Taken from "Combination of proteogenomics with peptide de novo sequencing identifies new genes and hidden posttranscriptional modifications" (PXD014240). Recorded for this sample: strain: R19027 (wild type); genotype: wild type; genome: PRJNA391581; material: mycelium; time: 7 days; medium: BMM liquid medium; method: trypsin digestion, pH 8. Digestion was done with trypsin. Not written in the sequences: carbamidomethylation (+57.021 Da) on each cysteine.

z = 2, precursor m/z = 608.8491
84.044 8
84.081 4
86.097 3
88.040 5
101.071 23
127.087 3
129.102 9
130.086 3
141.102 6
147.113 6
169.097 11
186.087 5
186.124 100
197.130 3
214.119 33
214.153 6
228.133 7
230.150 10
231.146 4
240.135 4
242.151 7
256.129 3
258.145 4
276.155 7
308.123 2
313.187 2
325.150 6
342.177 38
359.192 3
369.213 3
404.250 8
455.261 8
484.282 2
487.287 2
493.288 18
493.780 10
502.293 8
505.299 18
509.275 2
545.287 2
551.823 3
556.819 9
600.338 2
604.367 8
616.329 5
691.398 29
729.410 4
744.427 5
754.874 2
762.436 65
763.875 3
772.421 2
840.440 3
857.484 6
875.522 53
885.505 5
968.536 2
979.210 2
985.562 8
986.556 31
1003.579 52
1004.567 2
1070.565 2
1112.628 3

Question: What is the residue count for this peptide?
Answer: It has 11 residues.

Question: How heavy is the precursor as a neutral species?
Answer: 1215.684 Da, found by subtracting 1.00728 from the m/z and multiplying the difference by 2.

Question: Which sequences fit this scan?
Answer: NVQLASVTKEK
Match confidence: 99%

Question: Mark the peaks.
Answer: {"y1 +K": 147.113, "y2 +E": 276.155, "y3 +K": 404.250, "y4 +T": 505.299, "y5 +V": 604.367, "y6 +S": 691.398, "y7 +A": 762.436, "y8 +L": 875.522, "y9 +Q": 1003.579, "y9++": 502.293, "y10++ +V": 551.823, "b2 +NV": 214.119, "b3 +Q": 342.177, "b4 +L": 455.261, "y1-H2O": 129.102, "y1-NH3": 130.086, "y2-H2O": 258.145, "y4-H2O": 487.287, "y7-H2O": 744.427, "y9-H2O": 985.562, "y9-NH3": 986.556, "y9-H2O++": 493.288, "y9-NH3++": 493.780, "b3-NH3": 325.150, "b5-NH3": 509.275, "a2": 186.124, "precursor-NH3++": 600.338, "internal QL-CO": 214.153, "internal VQ": 228.133, "internal TK": 230.150, "internal QL": 242.151, "internal QLA": 313.187, "internal TKE": 359.192, "immonium E-H2O": 84.044, "immonium K-NH3": 84.081, "immonium L/I": 86.097, "immonium Q": 101.071}